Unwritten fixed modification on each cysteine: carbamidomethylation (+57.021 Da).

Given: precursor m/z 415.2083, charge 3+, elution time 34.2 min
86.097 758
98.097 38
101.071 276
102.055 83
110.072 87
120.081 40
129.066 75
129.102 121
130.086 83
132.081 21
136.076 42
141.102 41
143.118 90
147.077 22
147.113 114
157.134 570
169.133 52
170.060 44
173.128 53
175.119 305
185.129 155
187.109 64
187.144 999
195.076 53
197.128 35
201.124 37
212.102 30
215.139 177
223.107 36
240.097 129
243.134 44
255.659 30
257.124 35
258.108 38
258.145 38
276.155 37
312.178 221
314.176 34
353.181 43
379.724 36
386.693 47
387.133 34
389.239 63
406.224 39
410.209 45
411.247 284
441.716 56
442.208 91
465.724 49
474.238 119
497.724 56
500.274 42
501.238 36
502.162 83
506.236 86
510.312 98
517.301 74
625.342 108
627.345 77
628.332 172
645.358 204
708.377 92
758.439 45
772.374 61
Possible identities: {"TLEQM[Oxidation]DVVHR": "99%"}
Formula: C51H86N16O18S; Calculated mass: 1242.6027 Da; Precursor mass error: +0.3 ppm; Backbone bonds with an ion: 7 of 9; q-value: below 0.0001; Source protein: Dipeptidase 1 (DPEP1, P16444); Position in protein: 98-107; Taxon: Homo sapiens; Neutral mass: 1242.603 Da
Ions assigned: y1 175.119; y2 312.178; y3 411.247; y4 510.312; y4++ 255.659; y5 625.342; y6 772.374; y6++ 386.693; b2 215.139; y6-CH4SO 708.377; y7-H2O++ 441.716; y7-NH3++ 442.208; y8-H2O++ 506.236; b2-H2O 197.128; a2 187.144; EQ-H2O internal 240.097; LE internal 243.134; EQ internal 258.108; imm L/I 86.097; imm Q 101.071; imm E 102.055; imm H 110.072

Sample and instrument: The sample analysed here came from Homo sapiens. The enzyme used for digestion was trypsin. The peptide ions were fragmented by HCD; the mass spectrometer was Q Exactive Plus.